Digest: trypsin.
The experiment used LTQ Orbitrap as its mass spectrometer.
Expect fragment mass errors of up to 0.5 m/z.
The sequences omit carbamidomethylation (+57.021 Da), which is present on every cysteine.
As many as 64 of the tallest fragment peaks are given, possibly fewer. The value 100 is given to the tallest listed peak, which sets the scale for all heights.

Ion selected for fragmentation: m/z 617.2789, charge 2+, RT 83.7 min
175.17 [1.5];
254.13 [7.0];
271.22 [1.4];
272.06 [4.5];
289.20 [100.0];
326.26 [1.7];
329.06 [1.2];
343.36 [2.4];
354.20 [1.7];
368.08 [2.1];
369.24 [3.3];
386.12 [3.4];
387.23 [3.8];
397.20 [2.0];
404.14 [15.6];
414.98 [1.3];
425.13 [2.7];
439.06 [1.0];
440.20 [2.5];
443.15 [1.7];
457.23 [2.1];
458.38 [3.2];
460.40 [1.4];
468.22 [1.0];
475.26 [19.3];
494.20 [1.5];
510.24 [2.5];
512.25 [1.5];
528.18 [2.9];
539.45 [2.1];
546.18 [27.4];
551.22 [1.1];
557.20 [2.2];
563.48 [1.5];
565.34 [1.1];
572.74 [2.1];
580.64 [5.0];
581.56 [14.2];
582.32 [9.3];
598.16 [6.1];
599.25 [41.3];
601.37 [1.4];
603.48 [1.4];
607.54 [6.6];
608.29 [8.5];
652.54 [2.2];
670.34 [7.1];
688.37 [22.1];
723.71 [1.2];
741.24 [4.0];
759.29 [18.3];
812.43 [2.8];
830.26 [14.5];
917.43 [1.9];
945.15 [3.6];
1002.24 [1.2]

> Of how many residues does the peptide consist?
Length: 15 residues.

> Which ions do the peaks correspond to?
289.20 y3 +GGR; 272.06 y3-NH3; 599.25 b8-H2O; 404.14 b5 or y4; 475.26 y5 or b6; 546.18 y6 or b7; 688.37 y8 or b9; 759.29 y9 or b10; 830.26 b11 or y10; 608.29 precursor-H2O++

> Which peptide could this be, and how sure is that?
GGDSSAAAAAADGGR, probability 99%